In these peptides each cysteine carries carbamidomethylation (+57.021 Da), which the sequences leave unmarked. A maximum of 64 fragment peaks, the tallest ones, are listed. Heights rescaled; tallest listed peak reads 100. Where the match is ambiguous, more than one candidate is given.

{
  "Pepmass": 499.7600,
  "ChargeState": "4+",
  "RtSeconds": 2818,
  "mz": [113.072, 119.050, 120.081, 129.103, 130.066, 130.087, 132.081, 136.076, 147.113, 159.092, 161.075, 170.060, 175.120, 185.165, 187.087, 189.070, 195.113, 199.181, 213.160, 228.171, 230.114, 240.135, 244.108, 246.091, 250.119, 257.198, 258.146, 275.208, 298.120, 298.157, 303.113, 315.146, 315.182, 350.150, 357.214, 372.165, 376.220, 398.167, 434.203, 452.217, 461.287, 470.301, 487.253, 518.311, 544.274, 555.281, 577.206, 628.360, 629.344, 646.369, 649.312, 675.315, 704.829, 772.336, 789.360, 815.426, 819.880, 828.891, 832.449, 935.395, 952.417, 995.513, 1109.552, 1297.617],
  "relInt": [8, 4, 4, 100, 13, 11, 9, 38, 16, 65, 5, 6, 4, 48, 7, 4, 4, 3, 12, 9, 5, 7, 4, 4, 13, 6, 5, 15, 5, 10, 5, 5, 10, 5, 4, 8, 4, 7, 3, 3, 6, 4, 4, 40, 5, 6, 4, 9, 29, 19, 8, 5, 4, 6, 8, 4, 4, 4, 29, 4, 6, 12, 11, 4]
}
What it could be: {"IVKETQGMNYWQGWKK": "99%"}
PTMs: none | Explained intensity: 78% | Backbone bonds with an ion: 11 of 15 | Neutral mass: 1995.011 Da | Residues the ladder does not order: I1-V2, K3-E4, T5-Q6, G7-M8
Annotation: y1 147.113, y2 275.208, y3 461.287, y4 518.311, y5 646.369, y6 832.449, y7 995.513, y8 1109.552, y8(2+) 555.281, y10 1297.617, y10(2+) 649.312, b2 213.160, b4 470.301, y1-H2O 129.103, y1-NH3 130.087, y2-H2O 257.198, y5-NH3 629.344, y6-NH3 815.426, y11-NH3(2+) 704.829, y13-NH3(2+) 819.880, a2 185.165, internal GM-CO 161.075, internal GM 189.070, internal VK 228.171, internal TQ 230.114, internal KE-H2O 240.135, internal GW 244.108, internal MN 246.091, internal KE 258.146, internal GMN 303.113, internal WQ 315.146, internal WK 315.182, internal YW 350.150, internal VKE 357.214, internal WQG 372.165, internal KETQ 487.253, immonium Y 136.076, immonium W 159.092

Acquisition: organism=Homo sapiens. Proteins were subjected to digestion with trypsin. The technique used to fragment the peptides was HCD.